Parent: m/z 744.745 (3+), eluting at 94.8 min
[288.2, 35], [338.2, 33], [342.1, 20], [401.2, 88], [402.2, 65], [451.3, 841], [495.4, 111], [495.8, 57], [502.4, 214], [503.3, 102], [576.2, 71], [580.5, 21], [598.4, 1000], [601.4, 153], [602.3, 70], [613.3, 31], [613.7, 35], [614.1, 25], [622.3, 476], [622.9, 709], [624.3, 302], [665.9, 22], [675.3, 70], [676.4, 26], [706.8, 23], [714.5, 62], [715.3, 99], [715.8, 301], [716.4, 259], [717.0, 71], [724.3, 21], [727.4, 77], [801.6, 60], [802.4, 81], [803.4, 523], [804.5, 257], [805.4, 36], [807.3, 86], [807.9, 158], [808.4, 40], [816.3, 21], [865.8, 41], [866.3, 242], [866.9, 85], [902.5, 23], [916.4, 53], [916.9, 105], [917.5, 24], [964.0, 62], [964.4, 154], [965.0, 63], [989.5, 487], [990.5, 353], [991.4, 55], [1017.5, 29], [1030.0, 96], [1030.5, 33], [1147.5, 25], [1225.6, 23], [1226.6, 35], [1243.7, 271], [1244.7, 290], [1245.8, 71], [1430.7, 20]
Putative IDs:
* [TMTpro]-VGDVQWPEDTSLVTIIR - 99%
Monoisotopic mass: 2231.2122 Da | Intensity explained: 58% | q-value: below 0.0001 | Species: Streptomyces formicae | Precursor neutral mass: 2231.213 Da | Residues the ladder does not order: V1-D3, P7-E8
Annotated peaks:
451.3	y8++
803.4	b5+
989.5	b6+
622.3	y11++
990.5	b6+ isotope
715.8	y12++
1243.7	y11+
716.4	b10++
804.5	b5+ isotope
866.3	b13++
502.4	y4+
601.4	y5+
495.4	b6++
916.9	b14++
1030.0	b16++
401.2	y3+
807.3	b12-H2O++
576.2	b3+
675.3	b4+
602.3	y5+ isotope
714.5	y6+
964.0	b15-H2O++
801.6	y7+
288.2	y2+
613.3	y11-H2O++
1017.5	y9+
676.4	b4+ isotope
902.5	y8+
665.9	b9++
816.3	b12++

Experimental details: Source organism: Streptomyces formicae. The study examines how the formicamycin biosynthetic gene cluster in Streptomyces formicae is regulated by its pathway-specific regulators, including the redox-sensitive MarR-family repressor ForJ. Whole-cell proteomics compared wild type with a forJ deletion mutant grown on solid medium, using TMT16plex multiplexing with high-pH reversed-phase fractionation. The proteins had been digested by trypsin. Data were collected with CID fragmentation on Orbitrap Eclipse. The fragment scans are low resolution (about ±0.5 m/z).